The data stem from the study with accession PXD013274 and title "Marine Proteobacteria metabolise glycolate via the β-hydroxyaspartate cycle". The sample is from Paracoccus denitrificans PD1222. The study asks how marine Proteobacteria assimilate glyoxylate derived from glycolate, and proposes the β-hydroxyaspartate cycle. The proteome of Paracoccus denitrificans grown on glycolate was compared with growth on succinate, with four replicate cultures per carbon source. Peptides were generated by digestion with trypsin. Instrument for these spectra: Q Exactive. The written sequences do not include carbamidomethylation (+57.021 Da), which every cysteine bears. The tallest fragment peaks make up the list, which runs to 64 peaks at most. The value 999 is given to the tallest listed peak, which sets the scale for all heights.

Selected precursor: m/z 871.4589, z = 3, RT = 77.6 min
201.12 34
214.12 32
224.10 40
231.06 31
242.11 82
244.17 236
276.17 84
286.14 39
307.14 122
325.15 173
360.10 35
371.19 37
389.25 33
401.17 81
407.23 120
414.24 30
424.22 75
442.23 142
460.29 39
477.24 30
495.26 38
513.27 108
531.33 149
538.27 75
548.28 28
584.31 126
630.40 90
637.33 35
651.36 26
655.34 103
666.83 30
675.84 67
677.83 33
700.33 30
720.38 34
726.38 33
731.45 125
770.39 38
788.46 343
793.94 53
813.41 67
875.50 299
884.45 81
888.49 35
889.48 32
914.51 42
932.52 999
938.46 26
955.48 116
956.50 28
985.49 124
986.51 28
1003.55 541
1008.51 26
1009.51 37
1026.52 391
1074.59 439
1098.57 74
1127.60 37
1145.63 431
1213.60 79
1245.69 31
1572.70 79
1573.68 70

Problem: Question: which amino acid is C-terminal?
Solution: Arginine [R].

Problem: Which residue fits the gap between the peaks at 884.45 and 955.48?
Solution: The spacing of 71.03 matches alanine (A), whose residue mass is 71.04.

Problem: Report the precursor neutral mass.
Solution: 2611.355 Da [(m/z − 1.00728) × 3].

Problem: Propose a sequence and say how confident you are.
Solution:
1) GKNDGIDIAAAPGSTVAAAGSGTVAAITR | 99%

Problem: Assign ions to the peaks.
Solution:
932.52  y10
1003.55  y11
1074.59  y12
1145.63  y13
1026.52  b11
788.46  y8
875.50  y9
531.33  y5
442.23  int(PGSTV)
731.45  y7
955.48  b10
513.27  int(PGSTVA)
630.40  y6
276.17  y2
242.11  int(PGS)
884.45  b9
813.41  b8
675.84  b15-H2O++
793.94  y18++
914.51  y10-H2O
224.10  int(PGS-H2O)
460.29  y4
371.19  int(DIAA)
1009.51  b11-NH3
201.12  int(TV)
389.25  y3
214.12  int(AAA)
700.33  b7
938.46  b10-NH3
1008.51  b11-H2O
Looks chimeric with: AVDDEDLNGYLMYPK, charge 2, m/z 871.90; its peaks: y2 244.17, b3 286.14, b4 401.17, y3 407.23, y4 538.27, y5 651.36, y9 1098.57, y10 1213.60, y13 1572.70